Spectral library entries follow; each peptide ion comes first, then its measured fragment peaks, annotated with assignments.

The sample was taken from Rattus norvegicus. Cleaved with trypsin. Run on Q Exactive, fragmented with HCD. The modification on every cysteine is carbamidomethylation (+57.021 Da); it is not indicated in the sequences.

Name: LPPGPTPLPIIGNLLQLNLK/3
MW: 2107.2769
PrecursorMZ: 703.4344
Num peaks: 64
147.113 9 y1
171.113 5 internal IG
172.072 7 internal GN
183.149 38 a2
200.139 10 internal NL-CO
211.144 29 b2
228.134 8 internal NL
242.150 9 internal LQ
260.197 9 y2
285.155 18 internal IGN
300.804 4
321.684 4
324.227 4 internal LPI
330.689 6
335.171 4
339.166 4
341.218 4 internal NLL
353.176 3
353.224 3
355.233 3 internal LLQ
356.191 3 internal QLN
357.214 5 y3-NH3
374.239 22 y3
387.232 4
398.238 5 internal IIGN
432.224 3
435.758 11
450.229 5
469.276 6 internal NLLQ
470.293 3 y4-NH3
487.323 25 y4
495.293 3 internal PIIGN
535.323 3 a6
545.308 11 b6-H2O
563.318 20 b6
582.359 5
597.375 6
598.359 12 y5-NH3
615.381 27 y5
632.379 6 a7
634.375 3
660.372 19 b7
728.466 57 y6
745.460 16 a8
773.455 100 b8
841.548 12 y7
842.534 6
849.497 4
870.509 11 b9
886.537 4
955.593 27 y8
983.591 80 b10
995.588 13 y9-NH3
1012.614 55 y9
1096.675 11 b11
1108.672 7 y10-NH3
1125.698 25 y10
1153.701 11 b12
1154.686 7
1170.691 5
1238.777 3 y11
1239.769 4
1267.739 14 b13
1335.838 9 y12
P(correct): 0.95
Could also be: PLPGPTPLPIIGNLLQLNLK (0.05)

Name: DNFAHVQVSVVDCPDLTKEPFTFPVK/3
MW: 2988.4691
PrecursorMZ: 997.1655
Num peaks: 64
147.113 9 y1
169.134 9
185.129 12
185.165 32
201.087 10
213.160 13
217.134 14
230.077 12 b2
245.077 16
245.129 10
302.149 9
314.172 13 internal VVD
315.171 11
328.189 12
341.193 13
343.234 38 y3
346.126 9
359.171 13
377.145 9 b3
385.206 16
450.231 13
555.314 24 internal PDLTK
556.318 26
585.239 25 b5
669.402 10
684.310 25 b6
719.377 10
746.855 15
775.396 24
776.400 40
777.398 42
812.372 17 b7
820.379 10
835.471 27 y7
839.929 12 y14++
892.419 9
907.412 18
911.435 21 b8
964.513 15 y8
980.453 9 b9-H2O
1035.464 35
1079.531 14 b10-H2O
1092.612 13 y9
1097.529 12 b10
1157.579 22
1158.582 56
1159.583 100
1162.574 9
1191.555 9 b21-NH3++
1193.646 17 y10
1196.594 11 b11
1248.577 16
1311.636 18 b12
1321.647 23
1322.647 50
1323.649 65
1436.722 10
1437.743 11 y25++
1471.667 15 b13
1492.710 62
1493.726 70
1495.722 13
1518.825 21 y13
1793.857 10 y15
P(correct): 0.99

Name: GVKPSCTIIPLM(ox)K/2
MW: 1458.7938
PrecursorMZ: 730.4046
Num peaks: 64
143.117 6
147.112 23 y1
157.097 7 b2
173.129 5
175.119 30
183.151 9
185.092 5
185.129 7
197.129 7
199.072 6
199.181 7
201.124 6
211.145 6
212.105 5
212.141 5
214.156 8
214.441 8
215.140 9
226.156 6
227.176 10
228.136 7
230.151 12 y2-CH4SO
242.150 26
243.135 9
284.198 6
285.200 15
294.149 26 y2
300.798 8
310.212 5
327.114 6
337.224 7
338.208 5
345.125 9
355.234 30
358.180 16 internal PLM(ox)
398.281 7
399.289 9
440.286 39 y4-CH4SO
446.173 6
468.317 5
486.272 6 y4-H2O
504.284 100 y4
541.245 11
559.254 20 internal PSCTI
574.263 10
617.367 12 y5
620.361 6 y11-CH4SO++
652.364 9 y11++
672.340 19 internal PSCTII
681.862 6
703.372 8
712.381 9
727.379 7
800.434 17
866.442 8
930.539 9
956.516 19 b9
1012.538 6
1078.564 8 y9
1111.620 34 y10-CH4SO
1125.568 6
1175.613 55 y10
1190.043 6
1227.664 7
P(correct): 0.99

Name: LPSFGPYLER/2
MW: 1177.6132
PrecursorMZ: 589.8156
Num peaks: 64
141.065 7
147.113 26
157.097 19
159.076 8
159.113 7
167.081 11
169.134 16
171.149 11
175.119 29 y1
177.102 12
180.102 8
183.149 23 a2
185.092 35
185.165 7
187.108 9
197.129 11
201.123 20
203.118 8
207.114 13
211.144 26 b2
213.088 7
215.138 8
221.129 91
221.152 9
226.119 33
228.135 12
234.145 18
244.132 9
246.183 7
249.123 51
265.119 8
280.167 11 b3-H2O
284.162 10
298.176 7 b3
300.810 17
314.149 12
325.187 11
345.184 8
346.140 52
347.226 9
348.191 15
431.228 15 internal GPYL
459.223 14
471.293 22
482.244 8
528.250 10
533.271 17 y9++
546.249 11
615.273 10
642.353 15
643.367 9
652.347 20
677.356 28 y5
716.349 9
725.392 17
734.385 62 y6
784.404 7
789.385 15
881.450 52 y7
922.473 7
951.461 7 y8-NH3
968.482 100 y8
1065.527 20 y9
1127.579 7
P(correct): 0.99